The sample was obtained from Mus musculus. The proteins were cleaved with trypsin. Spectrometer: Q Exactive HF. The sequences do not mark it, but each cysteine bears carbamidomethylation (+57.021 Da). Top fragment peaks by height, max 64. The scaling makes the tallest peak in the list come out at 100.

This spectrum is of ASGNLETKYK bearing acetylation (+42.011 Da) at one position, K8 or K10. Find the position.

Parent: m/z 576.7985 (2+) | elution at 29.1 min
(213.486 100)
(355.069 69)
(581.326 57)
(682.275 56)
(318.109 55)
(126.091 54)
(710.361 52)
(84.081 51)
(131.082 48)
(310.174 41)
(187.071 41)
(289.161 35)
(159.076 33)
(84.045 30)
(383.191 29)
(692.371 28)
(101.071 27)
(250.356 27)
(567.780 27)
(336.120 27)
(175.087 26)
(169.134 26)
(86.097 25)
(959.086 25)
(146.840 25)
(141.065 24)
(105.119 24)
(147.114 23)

K8 accounts for y(1) at 147.114 and y(2) at 310.174, which K10 cannot do. The site of modification is K8; the peptide is ASGNLETK[+42.0106]YK.

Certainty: 99%
What each peak is: y(1) 147.114, y(2) 310.174, y(4) 581.326, y(5) 710.361, b(2) 159.076, y(5)-H2O 692.371, b(2)-H2O 141.065, a(2) 131.082, precursor-H2O 2+ 567.780, imm. E-H2O 84.045, imm. K-NH3 84.081, imm. L/I 86.097, imm. K(ac)-NH3 126.091